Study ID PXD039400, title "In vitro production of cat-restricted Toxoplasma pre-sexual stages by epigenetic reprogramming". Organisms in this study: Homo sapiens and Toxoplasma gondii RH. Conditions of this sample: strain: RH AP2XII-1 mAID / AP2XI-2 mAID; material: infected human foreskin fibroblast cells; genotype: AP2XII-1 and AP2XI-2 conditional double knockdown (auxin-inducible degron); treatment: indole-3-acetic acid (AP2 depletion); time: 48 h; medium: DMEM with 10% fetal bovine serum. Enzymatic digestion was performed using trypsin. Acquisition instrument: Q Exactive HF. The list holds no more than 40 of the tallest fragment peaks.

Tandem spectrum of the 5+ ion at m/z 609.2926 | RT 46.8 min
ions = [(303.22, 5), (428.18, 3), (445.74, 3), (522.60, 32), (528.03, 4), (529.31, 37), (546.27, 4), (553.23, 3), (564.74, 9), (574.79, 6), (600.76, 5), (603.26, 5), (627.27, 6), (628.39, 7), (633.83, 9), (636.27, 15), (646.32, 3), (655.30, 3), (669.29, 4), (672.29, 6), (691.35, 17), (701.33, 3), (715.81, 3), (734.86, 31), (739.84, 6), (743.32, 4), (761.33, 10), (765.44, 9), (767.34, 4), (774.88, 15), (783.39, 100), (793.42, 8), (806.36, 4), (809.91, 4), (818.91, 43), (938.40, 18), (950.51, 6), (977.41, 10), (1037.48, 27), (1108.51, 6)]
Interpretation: DKETESATDAGTTVAPSDTQSNAHVPEKR, 0.99
Theoretical neutral mass: 3041.4174 Da
Assignments: 303.22: y2 | 522.60: y14³⁺ | 529.31: y4 | 546.27: y15³⁺ | 553.23: b11²⁺ | 574.79: y10-NH3²⁺ | 603.26: b5 | 628.39: y5 | 633.83: y11²⁺ | 672.29: b6-H2O | 691.35: y12²⁺ | 734.86: y13²⁺ | 743.32: b7-H2O | 761.33: b7 | 765.44: y6 | 774.88: y14-NH3²⁺ | 783.39: y14²⁺ | 809.91: y15-H2O²⁺ | 818.91: y15²⁺ | 950.51: y8 | 977.41: b9